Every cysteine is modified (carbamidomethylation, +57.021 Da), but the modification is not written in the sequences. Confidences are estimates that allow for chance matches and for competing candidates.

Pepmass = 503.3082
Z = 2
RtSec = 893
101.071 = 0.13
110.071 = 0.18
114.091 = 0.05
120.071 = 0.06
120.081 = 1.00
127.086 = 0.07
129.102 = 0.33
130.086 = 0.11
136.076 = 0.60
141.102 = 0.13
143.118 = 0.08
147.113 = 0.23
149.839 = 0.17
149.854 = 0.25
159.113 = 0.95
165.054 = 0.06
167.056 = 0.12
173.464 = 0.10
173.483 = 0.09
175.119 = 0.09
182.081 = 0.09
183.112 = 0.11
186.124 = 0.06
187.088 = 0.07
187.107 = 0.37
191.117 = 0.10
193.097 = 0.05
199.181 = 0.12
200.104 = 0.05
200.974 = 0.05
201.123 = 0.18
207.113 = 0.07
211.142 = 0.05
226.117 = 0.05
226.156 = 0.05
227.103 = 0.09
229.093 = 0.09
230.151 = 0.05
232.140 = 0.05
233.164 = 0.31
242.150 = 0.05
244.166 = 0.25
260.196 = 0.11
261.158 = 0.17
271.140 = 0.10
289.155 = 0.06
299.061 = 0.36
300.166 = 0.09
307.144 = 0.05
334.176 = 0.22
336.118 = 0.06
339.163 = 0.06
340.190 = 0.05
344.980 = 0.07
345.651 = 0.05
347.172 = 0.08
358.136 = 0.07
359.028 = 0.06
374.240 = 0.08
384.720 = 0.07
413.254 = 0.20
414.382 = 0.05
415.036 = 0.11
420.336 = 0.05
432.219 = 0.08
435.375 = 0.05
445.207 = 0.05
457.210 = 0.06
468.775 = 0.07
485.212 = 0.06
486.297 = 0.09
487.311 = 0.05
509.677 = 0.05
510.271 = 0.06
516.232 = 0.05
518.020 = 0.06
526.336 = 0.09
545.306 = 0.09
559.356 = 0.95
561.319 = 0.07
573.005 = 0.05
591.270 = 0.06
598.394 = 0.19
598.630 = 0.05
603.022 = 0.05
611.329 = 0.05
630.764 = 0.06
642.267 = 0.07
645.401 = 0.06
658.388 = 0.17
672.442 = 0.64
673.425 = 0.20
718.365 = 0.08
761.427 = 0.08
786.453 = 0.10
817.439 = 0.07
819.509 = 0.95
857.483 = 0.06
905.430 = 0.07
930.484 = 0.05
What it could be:
1) SVFLGK[+114.0429]IK 0.98
PTMs: a diglycine remnant of ubiquitin on K6
Chemical formula: C47H80N12O12
Mass error: -0.0 ppm
Backbone bonds with an ion: 5 of 7
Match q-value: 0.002
Protein's organism: Mus musculus
Residues the ladder does not order: S1-V2, G5-K6
Fragment matches: 120.08 is imm(F), 129.10 is y1-H2O+, 130.09 is y1-NH3+, 147.11 is y1+, 159.11 is a2+, 187.11 is b2+, 260.20 is y2+, 334.18 is b3+, 413.25 is int(LGK[+114.0429]), 526.34 is int(LGK[+114.0429]I), 559.36 is y4+, 672.44 is y5+, 819.51 is y6+

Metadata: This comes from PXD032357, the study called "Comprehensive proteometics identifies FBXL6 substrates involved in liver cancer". The material is from Mus musculus. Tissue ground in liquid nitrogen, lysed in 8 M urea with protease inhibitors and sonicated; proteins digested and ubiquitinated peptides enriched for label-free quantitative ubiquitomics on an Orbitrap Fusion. The sample: material: liver tissue; health: hepatocellular carcinoma. Digested with trypsin. Instrument: Orbitrap Fusion, HCD.